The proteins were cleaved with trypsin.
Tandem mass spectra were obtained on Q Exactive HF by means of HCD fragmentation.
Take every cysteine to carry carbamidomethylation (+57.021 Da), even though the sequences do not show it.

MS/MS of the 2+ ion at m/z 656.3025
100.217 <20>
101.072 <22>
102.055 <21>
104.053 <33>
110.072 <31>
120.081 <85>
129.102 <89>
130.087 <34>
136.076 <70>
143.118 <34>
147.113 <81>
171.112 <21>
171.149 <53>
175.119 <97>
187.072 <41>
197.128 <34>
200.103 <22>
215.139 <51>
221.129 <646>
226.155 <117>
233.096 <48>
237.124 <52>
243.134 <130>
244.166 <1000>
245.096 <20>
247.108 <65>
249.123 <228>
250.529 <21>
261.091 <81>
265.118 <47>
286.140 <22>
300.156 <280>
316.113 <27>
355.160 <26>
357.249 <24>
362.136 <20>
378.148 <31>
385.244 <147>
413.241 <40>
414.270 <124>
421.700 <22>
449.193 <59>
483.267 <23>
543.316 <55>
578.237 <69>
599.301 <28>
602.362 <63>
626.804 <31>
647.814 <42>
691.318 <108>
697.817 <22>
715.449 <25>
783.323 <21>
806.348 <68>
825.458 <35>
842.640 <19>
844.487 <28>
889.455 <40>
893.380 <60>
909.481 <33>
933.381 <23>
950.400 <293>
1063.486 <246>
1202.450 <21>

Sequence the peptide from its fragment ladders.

Precursor m/z 656.3025, charge 2+, neutral mass 1310.590 Da.

y series, read from the C-terminus, starting from water plus a proton (19.018):
y1 175.119: +156.101 = R
y3 449.193: +274.074 = a gap consistent with C(+57.02) + N
y4 578.237: +129.044 = E
y5 691.318: +113.081 = L/I
y6 806.348: +115.030 = D
y7 893.380: +87.032 = S
y8 950.400: +57.020 = G
y9 1063.486: +113.086 = L/I
How far from the last y ion to MH+? 248.11 = a gap consistent with F + T

That gives <248.11>LGSDLE<274.074>R; these steps do not settle the rest. L = Leu or Ile.

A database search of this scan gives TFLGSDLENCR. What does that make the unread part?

The gap of 248.11 is TF, calculated 248.116.
The gap of 274.074 is NC(+57.02), calculated 274.074.
The peptide's calculated mass is 1310.593 Da.

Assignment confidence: secure, 99%
Fragment assignments: a2 221.13, y8 950.40, y9 1063.49, b2 249.12, y5 691.32, y1 175.12, immonium F 120.08, y4 578.24, y6 806.35, y7 893.38, y3 449.19, y8-NH3 933.38, immonium E 102.06